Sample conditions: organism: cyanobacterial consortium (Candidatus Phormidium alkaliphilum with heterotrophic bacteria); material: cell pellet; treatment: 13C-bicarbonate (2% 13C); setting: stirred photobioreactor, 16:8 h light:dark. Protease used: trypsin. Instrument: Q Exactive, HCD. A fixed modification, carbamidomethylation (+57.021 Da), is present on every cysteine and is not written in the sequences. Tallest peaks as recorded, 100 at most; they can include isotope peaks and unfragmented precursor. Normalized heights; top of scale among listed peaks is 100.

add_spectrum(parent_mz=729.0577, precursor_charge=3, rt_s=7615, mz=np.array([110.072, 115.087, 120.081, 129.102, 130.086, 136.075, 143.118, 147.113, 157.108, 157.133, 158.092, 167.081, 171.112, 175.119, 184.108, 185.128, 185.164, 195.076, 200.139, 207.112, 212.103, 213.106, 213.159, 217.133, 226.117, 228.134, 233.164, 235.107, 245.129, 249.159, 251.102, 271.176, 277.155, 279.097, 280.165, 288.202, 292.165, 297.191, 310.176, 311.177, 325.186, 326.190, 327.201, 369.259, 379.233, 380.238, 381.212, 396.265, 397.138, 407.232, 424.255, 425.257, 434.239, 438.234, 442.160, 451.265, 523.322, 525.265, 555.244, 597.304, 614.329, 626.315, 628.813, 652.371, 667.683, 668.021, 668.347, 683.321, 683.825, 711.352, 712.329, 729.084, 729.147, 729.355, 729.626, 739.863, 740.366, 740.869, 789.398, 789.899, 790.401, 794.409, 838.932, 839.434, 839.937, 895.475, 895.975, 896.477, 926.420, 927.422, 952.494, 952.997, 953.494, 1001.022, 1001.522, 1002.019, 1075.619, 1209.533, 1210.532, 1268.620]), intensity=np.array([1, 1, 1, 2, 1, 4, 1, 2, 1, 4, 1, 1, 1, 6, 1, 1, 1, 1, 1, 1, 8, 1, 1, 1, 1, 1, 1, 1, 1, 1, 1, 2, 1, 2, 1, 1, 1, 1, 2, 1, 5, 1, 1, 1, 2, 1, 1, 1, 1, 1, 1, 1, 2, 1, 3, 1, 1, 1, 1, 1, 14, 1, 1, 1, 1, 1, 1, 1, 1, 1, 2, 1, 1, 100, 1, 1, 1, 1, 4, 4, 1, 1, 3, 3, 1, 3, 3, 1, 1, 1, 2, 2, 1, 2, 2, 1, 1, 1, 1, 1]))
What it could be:
1. AIPNLVVIRPADGNETSGAYK (0.99)
Mods: none
Molecular formula: C96H157N27O31
Theoretical neutral mass: 2184.1539 Da
Matched intensity: 29%
Neutral mass: 2184.151 Da
Residues the ladder does not order: A1-I2, P10-D12, G13-E15
Peak annotations:
  129.102 y1-H2O+
  130.086 y1-NH3+
  136.075 Y immonium
  147.113 y1+
  157.133 a2+
  185.128 b2+
  292.165 y2-H2O+
  310.176 y2+
  311.177 y2+ M+1
  325.186 internal-IPN
  326.190 internal-IPN M+1
  327.201 internal-NLV
  369.259 internal-VIR
  381.212 y3+
  424.255 internal-PNLV
  425.257 internal-PNLV M+1
  438.234 y4+
  523.322 internal-PNLVV
  525.265 y5+
  626.315 y6+
  667.683 y19+++
  668.021 y19+++ M+1
  683.321 y13++
  683.825 y13++ M+1
  739.863 y14++
  740.366 y14++ M+1
  740.869 y14++ M+2
  789.398 y15++
  789.899 y15++ M+1
  790.401 y15++ M+2
  838.932 y16++
  839.434 y16++ M+1
  839.937 y16++ M+2
  895.475 y17++
  895.975 y17++ M+1
  896.477 y17++ M+2
  926.420 y9+
  927.422 y9+ M+1
  952.494 y18++
  952.997 y18++ M+1
  953.494 y18++ M+2
  1001.022 y19++
  1001.522 y19++ M+1
  1002.019 y19++ M+2
  1209.533 y12+
  1210.532 y12+ M+1